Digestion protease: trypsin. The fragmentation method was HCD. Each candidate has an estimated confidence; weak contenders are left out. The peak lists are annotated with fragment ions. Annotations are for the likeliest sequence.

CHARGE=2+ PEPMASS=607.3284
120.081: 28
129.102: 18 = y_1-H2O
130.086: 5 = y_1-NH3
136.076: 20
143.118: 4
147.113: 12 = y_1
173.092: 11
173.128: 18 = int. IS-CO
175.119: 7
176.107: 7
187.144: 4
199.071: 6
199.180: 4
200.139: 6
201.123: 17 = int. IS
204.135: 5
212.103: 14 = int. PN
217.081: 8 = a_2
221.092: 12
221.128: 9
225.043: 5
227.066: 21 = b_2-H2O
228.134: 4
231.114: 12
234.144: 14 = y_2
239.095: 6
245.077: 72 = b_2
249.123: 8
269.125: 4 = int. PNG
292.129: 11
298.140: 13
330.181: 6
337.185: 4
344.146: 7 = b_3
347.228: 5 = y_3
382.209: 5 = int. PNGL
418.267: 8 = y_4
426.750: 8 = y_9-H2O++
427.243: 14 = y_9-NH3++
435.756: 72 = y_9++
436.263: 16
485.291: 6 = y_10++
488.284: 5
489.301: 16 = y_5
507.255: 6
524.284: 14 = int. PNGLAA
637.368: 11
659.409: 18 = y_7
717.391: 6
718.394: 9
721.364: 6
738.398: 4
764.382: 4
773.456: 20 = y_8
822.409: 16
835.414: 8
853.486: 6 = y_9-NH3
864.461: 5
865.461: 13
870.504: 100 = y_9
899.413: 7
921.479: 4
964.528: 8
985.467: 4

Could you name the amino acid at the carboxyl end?
It is lysine (K).

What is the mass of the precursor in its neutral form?
The calculation (m/z − 1.00728) × 2 returns 1212.642 Da.

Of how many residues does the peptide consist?
The peptide has 12 residues.

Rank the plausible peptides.
EDVPNGLAAISK [99%]